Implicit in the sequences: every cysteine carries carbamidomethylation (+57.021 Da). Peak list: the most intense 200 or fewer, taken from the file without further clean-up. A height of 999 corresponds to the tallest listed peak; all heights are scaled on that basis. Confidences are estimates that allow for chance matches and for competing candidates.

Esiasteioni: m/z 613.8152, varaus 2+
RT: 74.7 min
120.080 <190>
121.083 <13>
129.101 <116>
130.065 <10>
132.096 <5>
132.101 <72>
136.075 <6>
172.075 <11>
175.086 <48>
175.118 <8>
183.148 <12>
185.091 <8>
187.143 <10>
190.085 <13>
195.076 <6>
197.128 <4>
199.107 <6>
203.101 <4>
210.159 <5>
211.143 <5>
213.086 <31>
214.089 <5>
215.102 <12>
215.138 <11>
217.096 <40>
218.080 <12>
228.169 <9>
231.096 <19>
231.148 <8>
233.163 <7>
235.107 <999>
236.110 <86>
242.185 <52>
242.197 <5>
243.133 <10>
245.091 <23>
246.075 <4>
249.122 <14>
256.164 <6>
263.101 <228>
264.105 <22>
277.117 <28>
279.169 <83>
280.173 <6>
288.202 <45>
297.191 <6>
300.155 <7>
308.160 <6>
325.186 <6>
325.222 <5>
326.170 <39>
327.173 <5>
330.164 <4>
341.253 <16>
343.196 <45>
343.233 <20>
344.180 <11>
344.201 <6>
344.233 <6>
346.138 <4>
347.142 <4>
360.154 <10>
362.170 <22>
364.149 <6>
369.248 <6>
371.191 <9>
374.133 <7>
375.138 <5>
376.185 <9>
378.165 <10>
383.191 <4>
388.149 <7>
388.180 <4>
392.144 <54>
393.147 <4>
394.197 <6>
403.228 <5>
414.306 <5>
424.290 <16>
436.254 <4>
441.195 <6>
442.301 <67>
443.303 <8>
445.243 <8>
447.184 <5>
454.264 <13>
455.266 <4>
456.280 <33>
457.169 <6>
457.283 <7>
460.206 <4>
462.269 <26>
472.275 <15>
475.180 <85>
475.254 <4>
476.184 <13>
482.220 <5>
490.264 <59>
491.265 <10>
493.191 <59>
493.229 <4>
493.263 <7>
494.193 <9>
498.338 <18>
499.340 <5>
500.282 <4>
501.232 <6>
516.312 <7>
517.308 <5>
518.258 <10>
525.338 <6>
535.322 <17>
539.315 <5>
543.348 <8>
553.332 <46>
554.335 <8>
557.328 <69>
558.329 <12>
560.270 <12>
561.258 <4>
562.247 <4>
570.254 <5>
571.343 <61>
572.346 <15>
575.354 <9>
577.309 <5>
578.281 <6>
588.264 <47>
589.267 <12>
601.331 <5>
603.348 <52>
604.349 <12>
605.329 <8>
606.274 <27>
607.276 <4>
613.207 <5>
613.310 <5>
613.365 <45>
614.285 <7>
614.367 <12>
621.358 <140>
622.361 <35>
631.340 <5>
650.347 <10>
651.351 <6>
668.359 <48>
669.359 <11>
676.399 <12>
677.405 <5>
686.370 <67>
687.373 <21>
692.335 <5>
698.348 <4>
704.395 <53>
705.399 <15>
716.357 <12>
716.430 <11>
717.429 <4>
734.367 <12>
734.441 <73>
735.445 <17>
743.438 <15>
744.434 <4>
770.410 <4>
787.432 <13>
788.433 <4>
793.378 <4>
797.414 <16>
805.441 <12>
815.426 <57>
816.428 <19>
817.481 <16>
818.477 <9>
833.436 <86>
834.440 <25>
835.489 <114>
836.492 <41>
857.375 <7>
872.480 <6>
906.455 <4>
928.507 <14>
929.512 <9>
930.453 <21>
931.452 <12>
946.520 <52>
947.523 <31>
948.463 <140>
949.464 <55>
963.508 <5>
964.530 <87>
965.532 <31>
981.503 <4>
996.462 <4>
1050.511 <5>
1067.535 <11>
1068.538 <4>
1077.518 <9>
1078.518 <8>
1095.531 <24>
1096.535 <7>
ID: DFETLKVDFL
Match confidence: 99%
Alternatives: none found
Mods: none; Formula: C58H87N11O18; Precursor error: -5.9 ppm; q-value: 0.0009; Protein's organism: Schistosoma japonicum; Residues the ladder does not order: D1-F2
Assigned peaks: 132.101 (y1); 279.169 (y2); 394.197 (y3); 493.263 (y4); 621.358 (y5); 734.441 (y6); 835.489 (y7); 964.530 (y8); 263.101 (b2); 392.144 (b3); 493.191 (b4); 606.274 (b5); 734.367 (b6); 833.436 (b7); 948.463 (b8); 1095.531 (b9); 376.185 (y3-H2O); 475.254 (y4-H2O); 603.348 (y5-H2O); 716.430 (y6-H2O); 817.481 (y7-H2O); 946.520 (y8-H2O); 245.091 (b2-H2O); 374.133 (b3-H2O); 475.180 (b4-H2O); 588.264 (b5-H2O); 716.357 (b6-H2O); 815.426 (b7-H2O); 930.453 (b8-H2O); 1077.518 (b9-H2O); 235.107 (a2); 364.149 (a3); 578.281 (a5); 805.441 (a7); 1067.535 (a9); 187.143 (int. TL-CO); 197.128 (int. TL-H2O); 203.101 (int. ET-CO); 213.086 (int. ET-H2O); 215.102 (int. VD); 215.138 (int. TL); 228.169 (int. KV); 231.096 (int. ET); 242.185 (int. LK); 249.122 (int. FE-CO); 277.117 (int. FE); 325.222 (int. TLK-H2O); 326.170 (int. ETL-H2O); 341.253 (int. LKV); 343.196 (int. KVD); 343.233 (int. TLK); 344.180 (int. ETL); 360.154 (int. FET-H2O); 362.170 (int. VDF); 378.165 (int. FET); 442.301 (int. TLKV); 456.280 (int. LKVD); 472.275 (int. ETLK); 490.264 (int. KVDF); 120.080 (imm. F); 121.083 (imm. F M+1); 214.089 (int. ET-H2O M+1); 236.110 (a2 M+1); 264.105 (b2 M+1); 280.173 (y2 M+1); 327.173 (int. ETL-H2O M+1); 344.201 (int. KVD M+1); 344.233 (int. TLK M+1); 393.147 (b3 M+1); 443.303 (int. TLKV M+1); 457.283 (int. LKVD M+1); 476.184 (b4-H2O M+1); 491.265 (int. KVDF M+1); 494.193 (b4 M+1); 589.267 (b5-H2O M+1); 604.349 (y5-H2O M+1); 607.276 (b5 M+1); 622.361 (y5 M+1); 717.429 (y6-H2O M+1); 735.445 (y6 M+1); 816.428 (b7-H2O M+1); 818.477 (y7-H2O M+1); 834.440 (b7 M+1); 836.492 (y7 M+1); 931.452 (b8-H2O M+1); 947.523 (y8-H2O M+1); 949.464 (b8 M+1); 965.532 (y8 M+1); 1068.538 (a9 M+1); 1078.518 (b9-H2O M+1); 1096.535 (b9 M+1)

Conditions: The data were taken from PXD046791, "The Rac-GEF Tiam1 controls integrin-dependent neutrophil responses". organism=Mus musculus. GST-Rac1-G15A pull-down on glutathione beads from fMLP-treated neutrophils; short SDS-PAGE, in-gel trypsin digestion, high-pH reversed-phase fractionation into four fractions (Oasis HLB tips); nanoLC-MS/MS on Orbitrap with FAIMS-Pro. Experimental condition: material: neutrophils; treatment: fMLP; bait GST-Rac1-G15A; extract: GST-Rac1-G15A pull-down, high-pH reversed-phase fractions. The proteins underwent trypsin digestion. Acquired on Orbitrap Fusion Lumos with HCD.